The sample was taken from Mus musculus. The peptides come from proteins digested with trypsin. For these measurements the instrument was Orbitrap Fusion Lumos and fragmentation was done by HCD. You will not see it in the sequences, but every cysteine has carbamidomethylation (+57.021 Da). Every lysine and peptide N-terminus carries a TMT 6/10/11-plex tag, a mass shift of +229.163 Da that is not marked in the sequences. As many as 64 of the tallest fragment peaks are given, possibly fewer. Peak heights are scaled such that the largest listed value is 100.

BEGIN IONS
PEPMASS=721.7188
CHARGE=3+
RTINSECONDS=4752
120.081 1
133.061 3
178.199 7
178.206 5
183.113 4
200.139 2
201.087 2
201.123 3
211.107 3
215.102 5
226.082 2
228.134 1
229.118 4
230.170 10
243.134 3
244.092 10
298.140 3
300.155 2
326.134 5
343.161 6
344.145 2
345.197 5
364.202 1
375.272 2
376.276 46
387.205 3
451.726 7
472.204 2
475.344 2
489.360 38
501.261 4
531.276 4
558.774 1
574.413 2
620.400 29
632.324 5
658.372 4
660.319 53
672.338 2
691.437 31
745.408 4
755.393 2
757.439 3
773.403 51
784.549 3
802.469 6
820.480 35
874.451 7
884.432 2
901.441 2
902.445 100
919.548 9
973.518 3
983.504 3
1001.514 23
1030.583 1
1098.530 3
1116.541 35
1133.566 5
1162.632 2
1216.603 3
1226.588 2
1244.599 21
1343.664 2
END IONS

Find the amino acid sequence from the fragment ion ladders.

The precursor has m/z 721.7188 and charge 3+, which gives a neutral mass of 2162.135 Da.

y-ion series, C-terminus onward, starting at 19.018 (water plus a proton):
y1 376.276: +357.258 = K(+229.16)
y2 489.360: +113.084 = L/I
y3 620.400: +131.040 = M
y4 691.437: +71.037 = A
y5 820.480: +129.043 = E
y6 919.548: +99.068 = V
y8 1162.632: +243.084 = perhaps D + Q, or E + N, or G + W (order unknown)
The gap from the last y ion to the whole peptide (MH+) is 1000.51, which corresponds to an unresolved gap

b series read N-terminus first; origin at a proton (1.007):
b1 345.197: +344.190 = D with the terminal +229.16
b2 531.276: +186.079 = W
b3 660.319: +129.043 = E
b4 773.403: +113.084 = L/I
b5 902.445: +129.042 = E
b6 1001.514: +99.069 = V
b7 1116.541: +115.027 = D
b8 1244.599: +128.058 = Q
b9 1343.664: +99.065 = V

The peptide assignment is DWEIEVDQVEAMIK, for which the calculated mass is 2162.134 Da. The ladders do not distinguish L from I.

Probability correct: 0.99
What each peak is:
m/z 200.139: internal QV-CO
m/z 201.087: internal EA
m/z 201.123: internal EV-CO
m/z 211.107: internal EV-H2O
m/z 215.102: internal VD
m/z 228.134: internal QV
m/z 229.118: internal EV
m/z 230.170: intact tag
m/z 243.134: internal EI
m/z 244.092: internal DQ
m/z 300.155: internal VEA
m/z 326.134: internal EVD-H2O
m/z 343.161: internal VDQ
m/z 344.145: internal EVD
m/z 345.197: b1
m/z 376.276: y1
m/z 472.204: internal EVDQ
m/z 489.360: y2
m/z 531.276: b2
m/z 620.400: y3
m/z 632.324: a3
m/z 660.319: b3
m/z 691.437: y4
m/z 745.408: a4
m/z 755.393: b4-H2O
m/z 773.403: b4
m/z 802.469: y5-H2O
m/z 820.480: y5
m/z 874.451: a5
m/z 884.432: b5-H2O
m/z 902.445: b5
m/z 919.548: y6
m/z 973.518: a6
m/z 983.504: b6-H2O
m/z 1001.514: b6
m/z 1030.583: y7-NH3
m/z 1098.530: b7-H2O
m/z 1116.541: b7
m/z 1162.632: y8
m/z 1216.603: a8
m/z 1226.588: b8-H2O
m/z 1244.599: b8
m/z 1343.664: b9